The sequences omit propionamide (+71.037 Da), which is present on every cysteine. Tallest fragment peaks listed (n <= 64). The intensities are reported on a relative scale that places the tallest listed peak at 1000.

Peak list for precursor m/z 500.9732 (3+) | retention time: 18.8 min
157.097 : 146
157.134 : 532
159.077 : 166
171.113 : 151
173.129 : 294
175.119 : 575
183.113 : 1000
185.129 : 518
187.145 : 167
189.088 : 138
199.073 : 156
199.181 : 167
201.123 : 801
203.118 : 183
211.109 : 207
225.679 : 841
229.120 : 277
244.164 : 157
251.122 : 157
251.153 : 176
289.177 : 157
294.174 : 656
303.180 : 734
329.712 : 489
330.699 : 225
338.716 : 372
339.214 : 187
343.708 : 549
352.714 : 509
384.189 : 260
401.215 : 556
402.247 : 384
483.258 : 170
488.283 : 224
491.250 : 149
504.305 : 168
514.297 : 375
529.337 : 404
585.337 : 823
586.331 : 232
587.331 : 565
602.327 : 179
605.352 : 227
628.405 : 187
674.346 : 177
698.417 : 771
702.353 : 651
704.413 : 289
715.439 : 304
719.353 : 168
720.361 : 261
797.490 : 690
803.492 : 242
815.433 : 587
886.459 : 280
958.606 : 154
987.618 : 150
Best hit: RPLHTVVLALPER
Chance of being right: 99%
Mods: none
Calculated monoisotopic mass: 1499.8936 Da
Precursor mass error: +2.8 ppm
Matched intensity: 56%
Bond coverage: 8 of 12
Protein: Cerebral cavernous malformations protein 2 homolog (Ccm2, Q8K2Y9)
Residues: 40-52
Fragment assignments: y1 +R at 175.119 | y3 +PE at 401.215 | y4 +L at 514.297 | y5 +A at 585.337 | y6 +L at 698.417 | y7 +V at 797.490 | b4 at 504.305 | b5 +T at 605.352 | b5^2 at 303.180 | b6 +V at 704.413 | b6^2 at 352.714 | b7 +V at 803.492 | b7^2 at 402.247 | b9 +LA at 987.618 | y3-NH3 at 384.189 | b5-H2O^2 at 294.174 | b6-H2O^2 at 343.708 | int. LA-CO at 157.134 | int. TV-CO at 173.129 | int. TV-H2O at 183.113 | int. LA at 185.129 | int. TV at 201.123 | int. LH at 251.153

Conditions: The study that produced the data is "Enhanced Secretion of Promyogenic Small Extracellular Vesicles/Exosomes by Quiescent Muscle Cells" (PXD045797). Taxon: Mus musculus. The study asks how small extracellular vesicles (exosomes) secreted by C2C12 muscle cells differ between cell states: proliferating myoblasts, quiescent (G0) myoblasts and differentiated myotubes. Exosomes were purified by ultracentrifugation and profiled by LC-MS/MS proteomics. Exosome pellets from ultracentrifugation, lysed, 50 µg run on SDS-PAGE, lanes cut into 10 slices, reduced, alkylated, in-gel trypsin digest, C18 tip desalting; nanoLC on PepMap C18 25 cm column, 60 min gradient, Orbitrap Exploris 240. Recorded for this sample: strain: C2C12A2 myoblast subclone; material: small extracellular vesicles (exosomes) from culture supernatant; extract: ultracentrifugation exosome pellet, SDS-PAGE in-gel trypsin digest. Digested with trypsin. The instrument was Orbitrap Exploris 240, and the fragmentation method was HCD.